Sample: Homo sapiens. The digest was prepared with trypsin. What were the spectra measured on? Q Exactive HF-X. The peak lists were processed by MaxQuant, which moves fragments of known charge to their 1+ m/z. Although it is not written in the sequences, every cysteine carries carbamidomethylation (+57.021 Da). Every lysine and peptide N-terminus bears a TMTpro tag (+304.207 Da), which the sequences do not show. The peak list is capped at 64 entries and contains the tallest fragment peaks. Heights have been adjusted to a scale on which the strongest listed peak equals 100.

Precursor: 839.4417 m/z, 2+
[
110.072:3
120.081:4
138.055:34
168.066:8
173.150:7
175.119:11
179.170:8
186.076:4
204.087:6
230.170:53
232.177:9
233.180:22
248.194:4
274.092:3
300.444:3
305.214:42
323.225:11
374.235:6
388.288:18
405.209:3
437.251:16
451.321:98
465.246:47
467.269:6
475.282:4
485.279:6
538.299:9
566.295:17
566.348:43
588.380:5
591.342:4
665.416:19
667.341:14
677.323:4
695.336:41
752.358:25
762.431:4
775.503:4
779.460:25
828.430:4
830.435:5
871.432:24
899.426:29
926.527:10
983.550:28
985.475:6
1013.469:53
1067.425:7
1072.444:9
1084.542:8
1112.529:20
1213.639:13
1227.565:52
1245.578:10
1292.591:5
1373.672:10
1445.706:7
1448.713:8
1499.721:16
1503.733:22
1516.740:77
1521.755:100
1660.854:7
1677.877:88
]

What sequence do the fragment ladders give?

For the precursor at m/z 839.4417 in charge state 2+, the neutral mass is 1676.869 Da.

We read the y series from the C-terminus, starting from water plus a proton (19.018):
y1 451.321: +432.303 = K(+304.21)
y2 566.348: +115.027 = D
y3 665.416: +99.068 = V
y4 779.460: +114.044 = N
y5 926.527: +147.067 = F
y6 983.550: +57.023 = G
y8 1213.639: +230.089 = a mass that would fit E + T, or M + V
What is left from the last y ion to MH+: 464.24 = C(+57.02) with the terminal +304.21

b series (read from the N-terminus; start 1.007, a proton):
b1 465.246: +464.239 = C(+57.02) with the terminal +304.21
b2 566.295: +101.049 = T
b3 695.336: +129.041 = E
b4 752.358: +57.022 = G
b5 899.426: +147.068 = F
b6 1013.469: +114.043 = N
b7 1112.529: +99.060 = V
b8 1227.565: +115.036 = D
Gap between the last b ion and the whole peptide (MH+, less water): 432.30 = K(+304.21)

Calculated mass 1676.869 Da; matched peptide CTEGFNVDK.

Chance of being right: 0.99
Annotated peaks: 451.321 y1; 1677.877 prec; 1013.469 b6; 1227.565 b8; 465.246 b1; 566.348 y2; 305.214 tag ion; 695.336 b3; 899.426 b5; 983.550 y6; 752.358 b4; 779.460 y4; 871.432 a5; 1112.529 b7; 665.416 y3; 566.295 b2; 437.251 a1; 667.341 a3; 1213.639 y8; 926.527 y5; 538.299 a2; 1084.542 a7; 985.475 a6; 830.435 prec-H2O^2; 120.081 imm. F; 677.323 b3-H2O; 762.431 y4-NH3